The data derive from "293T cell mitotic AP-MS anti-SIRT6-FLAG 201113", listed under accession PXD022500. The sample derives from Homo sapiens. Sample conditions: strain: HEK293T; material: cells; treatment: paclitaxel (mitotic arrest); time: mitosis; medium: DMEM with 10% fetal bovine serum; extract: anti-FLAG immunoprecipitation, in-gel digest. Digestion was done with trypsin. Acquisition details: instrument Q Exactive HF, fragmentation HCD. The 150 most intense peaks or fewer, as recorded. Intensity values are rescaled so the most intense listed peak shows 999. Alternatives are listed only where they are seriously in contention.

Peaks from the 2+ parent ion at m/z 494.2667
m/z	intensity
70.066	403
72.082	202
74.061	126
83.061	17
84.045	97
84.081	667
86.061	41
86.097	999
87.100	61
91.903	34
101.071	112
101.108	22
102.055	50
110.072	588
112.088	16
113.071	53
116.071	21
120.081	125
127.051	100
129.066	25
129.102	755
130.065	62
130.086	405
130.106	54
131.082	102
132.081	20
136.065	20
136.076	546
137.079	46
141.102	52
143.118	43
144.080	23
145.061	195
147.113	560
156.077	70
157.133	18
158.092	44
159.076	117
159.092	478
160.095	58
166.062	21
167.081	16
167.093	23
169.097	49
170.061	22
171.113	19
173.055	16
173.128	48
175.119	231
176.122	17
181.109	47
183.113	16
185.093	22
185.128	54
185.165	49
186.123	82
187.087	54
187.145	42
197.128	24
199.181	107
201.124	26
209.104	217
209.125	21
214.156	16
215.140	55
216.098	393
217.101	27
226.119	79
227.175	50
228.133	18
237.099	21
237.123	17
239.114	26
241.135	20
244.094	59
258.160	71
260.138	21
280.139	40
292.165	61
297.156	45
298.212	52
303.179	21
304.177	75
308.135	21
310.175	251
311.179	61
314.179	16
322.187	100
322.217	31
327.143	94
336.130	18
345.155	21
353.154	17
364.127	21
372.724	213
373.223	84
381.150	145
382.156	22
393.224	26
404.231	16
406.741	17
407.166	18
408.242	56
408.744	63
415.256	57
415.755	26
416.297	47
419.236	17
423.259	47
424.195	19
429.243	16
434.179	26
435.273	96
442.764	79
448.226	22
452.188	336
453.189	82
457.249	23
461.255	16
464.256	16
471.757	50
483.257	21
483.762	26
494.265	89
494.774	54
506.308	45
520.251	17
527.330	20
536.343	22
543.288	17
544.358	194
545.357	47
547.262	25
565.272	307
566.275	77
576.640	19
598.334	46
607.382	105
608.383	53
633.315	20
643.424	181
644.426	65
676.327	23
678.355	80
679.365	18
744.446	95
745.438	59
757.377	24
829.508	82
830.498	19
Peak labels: 84.081 -> immonium K-NH3, 86.097 -> immonium L/I, 87.100 -> immonium L/I M+1, 101.108 -> immonium K, 110.072 -> immonium H, 129.102 -> y1-H2O, 130.086 -> y1-NH3, 130.106 -> y1-H2O M+1, 136.076 -> immonium Y, 137.079 -> immonium Y M+1, 145.061 -> a1, 147.113 -> y1, 157.133 -> internal AL-CO, 181.109 -> internal AH-CO, 185.128 -> internal AL, 199.181 -> internal LI-CO, 209.104 -> internal AH, 216.098 -> a2, 217.101 -> a2 M+1, 227.175 -> internal LI, 244.094 -> b2, 280.139 -> internal AHA, 292.165 -> y2-H2O, 298.212 -> internal ALI, 310.175 -> y2, 311.179 -> y2 M+1, 322.187 -> internal HAL, 353.154 -> a3, 372.724 -> y6++, 373.223 -> y6++ M+1, 381.150 -> b3, 382.156 -> b3 M+1, 393.224 -> internal AHAL, 408.242 -> y7++, 423.259 -> y3, 424.195 -> a4, 434.179 -> b4-H2O, 435.273 -> internal HALI, 452.188 -> b4, 453.189 -> b4 M+1, 494.265 -> precursor++, 536.343 -> y4, 547.262 -> b5-H2O, 565.272 -> b5, 566.275 -> b5 M+1, 607.382 -> y5, 608.383 -> y5 M+1, 678.355 -> b6, 744.446 -> y6
Plausible peptides:
- D(cam)AHALIYK (0.65)
- (cam)-DAHALIYK (0.25)
The site of the modification is ambiguous.
Protein match: Large ribosomal subunit protein mL39 (MRPL39, Q9NYK5)